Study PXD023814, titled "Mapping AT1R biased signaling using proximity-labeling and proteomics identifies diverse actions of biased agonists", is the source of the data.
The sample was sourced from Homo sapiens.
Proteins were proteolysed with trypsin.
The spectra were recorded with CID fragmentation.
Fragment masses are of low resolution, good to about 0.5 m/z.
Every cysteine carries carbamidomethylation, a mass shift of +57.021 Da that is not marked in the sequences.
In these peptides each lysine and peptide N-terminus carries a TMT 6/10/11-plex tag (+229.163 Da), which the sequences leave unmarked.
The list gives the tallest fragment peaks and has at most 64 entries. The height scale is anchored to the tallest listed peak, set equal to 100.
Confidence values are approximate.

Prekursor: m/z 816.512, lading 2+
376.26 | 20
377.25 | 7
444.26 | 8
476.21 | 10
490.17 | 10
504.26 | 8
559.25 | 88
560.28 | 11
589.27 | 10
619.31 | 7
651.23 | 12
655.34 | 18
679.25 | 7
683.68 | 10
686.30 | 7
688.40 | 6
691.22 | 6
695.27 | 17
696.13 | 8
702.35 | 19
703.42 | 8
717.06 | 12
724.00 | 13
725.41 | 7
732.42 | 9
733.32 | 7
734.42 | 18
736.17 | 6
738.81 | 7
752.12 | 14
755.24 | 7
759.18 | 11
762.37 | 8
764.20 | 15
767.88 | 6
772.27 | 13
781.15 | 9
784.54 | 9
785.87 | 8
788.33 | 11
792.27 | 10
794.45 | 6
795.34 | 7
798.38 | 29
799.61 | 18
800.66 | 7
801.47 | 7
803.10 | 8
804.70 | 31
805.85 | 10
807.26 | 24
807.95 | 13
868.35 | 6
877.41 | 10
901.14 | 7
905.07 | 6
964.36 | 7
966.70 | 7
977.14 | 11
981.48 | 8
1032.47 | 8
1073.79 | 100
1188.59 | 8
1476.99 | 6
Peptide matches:
#1 TIDPVILFQK 0.99
PTMs: only the fixed ones
Calculated monoisotopic mass: 1631.0064 Da
Share of listed intensity explained: 37%
Bond coverage: 7 of 9
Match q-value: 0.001
Source protein: Microtubule-associated protein 1B (MAP1B, P46821)
Position in protein: 405-414
Protein's organism: Homo sapiens
Peptide ends: one end was not made by the enzyme
Explained peaks:
376.26 | 20 [y1]
377.25 | 7 [y1 iso1]
444.26 | 8 [b2]
476.21 | 10 [?]
490.17 | 10 [?]
504.26 | 8 [y2]
559.25 | 88 [b3]
560.28 | 11 [b3 iso1]
589.27 | 10 [?]
619.31 | 7 [?]
651.23 | 12 [y3]
655.34 | 18 [?]
679.25 | 7 [?]
683.68 | 10 [?]
686.30 | 7 [?]
688.40 | 6 [?]
691.22 | 6 [?]
695.27 | 17 [?]
696.13 | 8 [?]
702.35 | 19 [?]
703.42 | 8 [?]
717.06 | 12 [?]
724.00 | 13 [?]
725.41 | 7 [?]
732.42 | 9 [?]
733.32 | 7 [?]
734.42 | 18 [?]
736.17 | 6 [?]
738.81 | 7 [?]
752.12 | 14 [?]
755.24 | 7 [b5]
759.18 | 11 [?]
762.37 | 8 [?]
764.20 | 15 [y4]
767.88 | 6 [?]
772.27 | 13 [?]
781.15 | 9 [?]
784.54 | 9 [?]
785.87 | 8 [?]
788.33 | 11 [?]
792.27 | 10 [?]
794.45 | 6 [?]
795.34 | 7 [?]
798.38 | 29 [?]
799.61 | 18 [?]
800.66 | 7 [?]
801.47 | 7 [?]
803.10 | 8 [?]
804.70 | 31 [?]
805.85 | 10 [?]
807.26 | 24 [?]
807.95 | 13 [?]
868.35 | 6 [b6]
877.41 | 10 [y5]
901.14 | 7 [?]
905.07 | 6 [?]
964.36 | 7 [?]
966.70 | 7 [?]
977.14 | 11 [?]
981.48 | 8 [b7]
1032.47 | 8 [?]
1073.79 | 100 [y7]
1188.59 | 8 [y8]
1476.99 | 6 [?]